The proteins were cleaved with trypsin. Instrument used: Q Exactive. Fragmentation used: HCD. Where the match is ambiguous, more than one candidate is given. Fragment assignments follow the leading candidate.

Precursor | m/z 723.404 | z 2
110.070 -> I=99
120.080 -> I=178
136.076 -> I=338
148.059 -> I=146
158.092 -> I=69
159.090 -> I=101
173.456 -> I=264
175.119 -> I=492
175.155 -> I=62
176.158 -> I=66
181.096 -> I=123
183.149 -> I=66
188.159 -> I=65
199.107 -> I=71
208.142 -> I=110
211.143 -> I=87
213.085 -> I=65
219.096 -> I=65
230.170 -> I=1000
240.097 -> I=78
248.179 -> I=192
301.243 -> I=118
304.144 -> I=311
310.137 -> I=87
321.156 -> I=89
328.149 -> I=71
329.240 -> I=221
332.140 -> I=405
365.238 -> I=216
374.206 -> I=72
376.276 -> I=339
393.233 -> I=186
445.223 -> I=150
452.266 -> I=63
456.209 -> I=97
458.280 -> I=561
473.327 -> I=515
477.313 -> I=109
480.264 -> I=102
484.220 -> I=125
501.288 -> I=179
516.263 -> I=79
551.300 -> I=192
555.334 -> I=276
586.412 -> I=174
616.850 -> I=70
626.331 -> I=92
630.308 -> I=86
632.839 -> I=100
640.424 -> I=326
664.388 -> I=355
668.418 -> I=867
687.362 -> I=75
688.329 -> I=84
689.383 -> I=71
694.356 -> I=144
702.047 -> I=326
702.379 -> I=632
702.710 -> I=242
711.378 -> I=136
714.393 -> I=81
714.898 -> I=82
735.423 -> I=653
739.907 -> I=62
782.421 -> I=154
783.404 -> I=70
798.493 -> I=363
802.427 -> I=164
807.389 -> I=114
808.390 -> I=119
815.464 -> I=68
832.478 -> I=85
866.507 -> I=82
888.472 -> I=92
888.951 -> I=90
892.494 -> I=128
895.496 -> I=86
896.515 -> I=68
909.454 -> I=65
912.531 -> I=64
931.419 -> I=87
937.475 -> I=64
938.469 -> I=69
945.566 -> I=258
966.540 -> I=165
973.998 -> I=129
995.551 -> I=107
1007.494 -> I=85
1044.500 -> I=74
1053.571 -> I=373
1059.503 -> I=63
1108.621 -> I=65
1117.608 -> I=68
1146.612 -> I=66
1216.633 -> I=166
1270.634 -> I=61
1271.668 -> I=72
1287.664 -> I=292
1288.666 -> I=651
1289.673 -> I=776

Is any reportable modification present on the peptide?
Yes, the peptide carries a TMT 6/10/11-plex tag on the N-terminus.

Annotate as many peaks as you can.
y1: 175.119
y5: 711.378
y6: 782.421
y7: 895.496
y8: 966.540
y9: 1053.571
b1: 393.233
b2: 480.264
b3: 551.300
b4: 664.388
b5: 735.423
b6: 832.478
b7: 945.566
b8: 1108.621
b9: 1271.668
y1-NH3: 158.092
y2-NH3: 321.156
y3-NH3: 484.220
y5-NH3: 694.356
a1: 365.238
a2: 452.266
precursor-H2O²⁺: 714.393
precursor-NH3²⁺: 714.898
internal-PLY: 374.206
immonium Y: 136.076
whole tag: 230.170

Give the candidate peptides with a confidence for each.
{"(tmt)-YSALAPLYYR": 0.99}

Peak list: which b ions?
b1, b2, b3, b4, b5, b6, b7, b8 and b9.

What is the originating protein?
Ras-related protein RABF1 (RABF1, Q9CB01), residues 96 to 105 (shared; other genes: 3).

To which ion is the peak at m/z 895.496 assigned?
At m/z 895.496 the ion is y7, which denotes the last 7 residues (LAPLYYR), charge 1+.

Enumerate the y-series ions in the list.
y1, y5, y6, y7, y8 and y9.